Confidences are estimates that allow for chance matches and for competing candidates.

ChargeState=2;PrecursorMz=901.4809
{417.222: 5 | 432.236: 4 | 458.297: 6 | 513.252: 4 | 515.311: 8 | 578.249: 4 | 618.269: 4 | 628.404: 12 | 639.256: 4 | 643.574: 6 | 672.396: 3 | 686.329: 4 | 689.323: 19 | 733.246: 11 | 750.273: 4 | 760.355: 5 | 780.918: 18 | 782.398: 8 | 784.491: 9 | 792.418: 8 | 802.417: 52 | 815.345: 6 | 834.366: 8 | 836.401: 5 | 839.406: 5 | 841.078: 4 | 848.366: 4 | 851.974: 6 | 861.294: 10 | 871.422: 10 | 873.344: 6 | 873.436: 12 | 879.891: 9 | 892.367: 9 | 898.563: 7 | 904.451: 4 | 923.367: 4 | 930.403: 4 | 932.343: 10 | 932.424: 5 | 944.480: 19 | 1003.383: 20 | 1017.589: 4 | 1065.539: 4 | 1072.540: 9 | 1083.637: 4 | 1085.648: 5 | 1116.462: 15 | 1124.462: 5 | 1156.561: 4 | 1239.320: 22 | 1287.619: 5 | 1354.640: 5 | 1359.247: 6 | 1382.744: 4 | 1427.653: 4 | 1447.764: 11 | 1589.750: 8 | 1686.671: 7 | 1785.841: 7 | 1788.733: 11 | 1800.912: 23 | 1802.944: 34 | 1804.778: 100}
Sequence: EIISEM(ox)GELGVLGPTIK
Match confidence: highly likely
Alternative assignments: n/a
Formula: C79H136N18O27S; Error: -3.9 ppm; Matched intensity: 6%; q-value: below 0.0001; Protein: Glutaryl-CoA dehydrogenase, mitochondrial (GCDH, Q92947); Protein positions: 95-111; Observed mass: 1800.947 Da; Residues whose order the peaks leave open: E1-M6, G7-L9, G10-V11, L12-G13, P14-K17
What each peak is: {"y_4": 458.297, "y_6": 628.404, "y_8": 784.491, "y_11": 1083.637, "y_14-64": 1382.744, "b_11-18": 1156.561}

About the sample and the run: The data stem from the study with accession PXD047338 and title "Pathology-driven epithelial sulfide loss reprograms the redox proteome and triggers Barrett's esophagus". Organism of origin: Homo sapiens. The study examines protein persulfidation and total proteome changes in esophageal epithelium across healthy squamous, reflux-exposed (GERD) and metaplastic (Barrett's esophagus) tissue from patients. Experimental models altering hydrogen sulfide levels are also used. Biopsies lysed in HEN buffer with NBF-Cl; persulfidated proteins enriched (dimedone-based switch) or total proteome after methanol/chloroform precipitation; trypsin digestion, HLB desalting; nanoLC C18 gradient, timsTOF Pro 2 PASEF DDA; PEAKS Online. Sample details: material: esophageal biopsy. Proteins were subjected to digestion with trypsin. Run on timsTOF Pro 2.